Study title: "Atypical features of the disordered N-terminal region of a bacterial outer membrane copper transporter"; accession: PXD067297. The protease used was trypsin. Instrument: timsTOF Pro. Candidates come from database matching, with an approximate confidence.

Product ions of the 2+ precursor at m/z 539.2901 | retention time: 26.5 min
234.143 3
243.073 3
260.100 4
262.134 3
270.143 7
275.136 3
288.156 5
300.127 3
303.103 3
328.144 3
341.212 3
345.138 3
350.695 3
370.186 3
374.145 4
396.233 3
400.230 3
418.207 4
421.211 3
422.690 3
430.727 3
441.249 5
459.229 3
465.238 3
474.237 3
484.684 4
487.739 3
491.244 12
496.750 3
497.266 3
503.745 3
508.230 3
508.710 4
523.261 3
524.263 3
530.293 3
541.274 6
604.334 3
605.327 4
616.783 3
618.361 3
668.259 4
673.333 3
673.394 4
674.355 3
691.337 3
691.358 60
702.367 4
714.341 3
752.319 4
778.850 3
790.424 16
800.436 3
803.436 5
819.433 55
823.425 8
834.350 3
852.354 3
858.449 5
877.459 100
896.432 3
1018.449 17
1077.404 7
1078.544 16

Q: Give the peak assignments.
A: 491.244 y5+, 604.334 y6+ +L, 691.358 y7+ +S, 790.424 y8+ +V, 877.459 y9+ +S, 288.156 b3+ +SIS, 430.727 y9-NH3++, 270.143 b3-H2O+, 530.293 precursor-H2O++, 345.138 internal-AGTD

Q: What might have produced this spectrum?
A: {"SISVSLAGTDK": "secure"}